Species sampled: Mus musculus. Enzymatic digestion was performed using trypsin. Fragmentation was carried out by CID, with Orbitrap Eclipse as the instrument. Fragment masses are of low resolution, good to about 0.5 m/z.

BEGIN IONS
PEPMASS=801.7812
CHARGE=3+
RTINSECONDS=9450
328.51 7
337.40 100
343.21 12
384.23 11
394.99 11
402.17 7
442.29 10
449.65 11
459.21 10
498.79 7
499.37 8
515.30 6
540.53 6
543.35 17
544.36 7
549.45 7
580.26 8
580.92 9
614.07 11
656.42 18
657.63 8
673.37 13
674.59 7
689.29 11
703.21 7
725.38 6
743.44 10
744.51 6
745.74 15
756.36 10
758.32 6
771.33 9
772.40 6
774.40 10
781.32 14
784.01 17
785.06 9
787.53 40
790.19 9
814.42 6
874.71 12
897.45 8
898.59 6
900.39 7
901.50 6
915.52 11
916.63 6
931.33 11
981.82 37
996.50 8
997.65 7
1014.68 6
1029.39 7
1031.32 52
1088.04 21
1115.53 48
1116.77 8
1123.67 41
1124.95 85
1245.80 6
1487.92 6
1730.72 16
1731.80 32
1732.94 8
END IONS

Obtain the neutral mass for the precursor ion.
2402.322 Da, calculated as (m/z − 1.00728) × 3.

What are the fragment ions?
y6²⁺ at 337.40 | b1 at 343.21 | y3-H2O at 384.23 | y7²⁺ at 394.99 | y3 at 402.17 | b2 at 442.29 | y8²⁺ at 459.21 | a3 at 515.30 | b3 at 543.35 | b3+i at 544.36 | y10²⁺ at 580.26 | b10-H2O²⁺ at 614.07 | b4 at 656.42 | y6 at 673.37 | b5-H2O at 725.38 | b5 at 743.44 | y7-NH3 at 771.33 | b6 at 814.42 | y16²⁺ at 874.71 | b7-H2O at 897.45 | b7-H2O+i at 898.59 | y8-NH3 at 900.39 | b7 at 915.52 | b7+i at 916.63 | y17²⁺ at 931.33 | y18²⁺ at 981.82 | b8-H2O at 996.50 | b8-H2O+i at 997.65 | b8 at 1014.68 | y9-NH3 at 1029.39 | y19²⁺ at 1031.32 | b19²⁺ or b9 at 1115.53

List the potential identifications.
1. [+229.1629]-LVTLSATVTELEEDLGTARR: 99%

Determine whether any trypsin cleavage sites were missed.
1: after R19.

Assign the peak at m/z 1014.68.
Assignment for m/z 1014.68: b8, i.e. the first 8 residues (LVTLSATV), charge 1+.

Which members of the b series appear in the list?
b1, b2, b3, b4, b5, b6, b7 and b8.

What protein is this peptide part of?
Liprin-alpha 4 (Ppfia4, B8QI36), residues 249 to 268.